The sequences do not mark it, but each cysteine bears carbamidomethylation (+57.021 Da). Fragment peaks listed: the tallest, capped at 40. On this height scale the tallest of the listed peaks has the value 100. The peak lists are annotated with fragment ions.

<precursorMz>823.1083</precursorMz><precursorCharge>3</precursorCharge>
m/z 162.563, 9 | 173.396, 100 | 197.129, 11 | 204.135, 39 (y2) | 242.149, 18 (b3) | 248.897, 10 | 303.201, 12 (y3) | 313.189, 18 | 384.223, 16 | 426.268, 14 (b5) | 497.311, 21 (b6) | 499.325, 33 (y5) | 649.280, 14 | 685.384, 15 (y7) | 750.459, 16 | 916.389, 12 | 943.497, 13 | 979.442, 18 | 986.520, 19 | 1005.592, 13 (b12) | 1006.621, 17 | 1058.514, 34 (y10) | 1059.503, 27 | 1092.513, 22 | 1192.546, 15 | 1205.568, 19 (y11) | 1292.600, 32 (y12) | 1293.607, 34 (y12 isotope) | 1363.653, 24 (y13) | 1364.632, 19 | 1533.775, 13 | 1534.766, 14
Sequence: AGLIAAPALGVAVASFDEQ[Deamidated]GEPVVGK 85%
Chemical formula: C111H179N27O36; Monoisotopic mass: 2466.3006 Da; Precursor mass error: +1.0 ppm; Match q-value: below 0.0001; Taxon: Ferrimicrobium acidiphilum; Neutral mass: 2466.303 Da; Order taken from the database: A1-L3, I4-A5, P7-A12, D17-Q19, G20-E21, P22-V23, G25-K26

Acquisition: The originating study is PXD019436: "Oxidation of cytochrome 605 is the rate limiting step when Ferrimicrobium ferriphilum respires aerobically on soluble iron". The material is from Ferrimicrobium acidiphilum DSM 19497. Recorded for this sample: run type: fraction series; strain: DSM 19497; material: cells; fraction: basic reverse phase fraction 11. The enzyme used for digestion was trypsin. MS instrument: Orbitrap Fusion | fragmentation: HCD.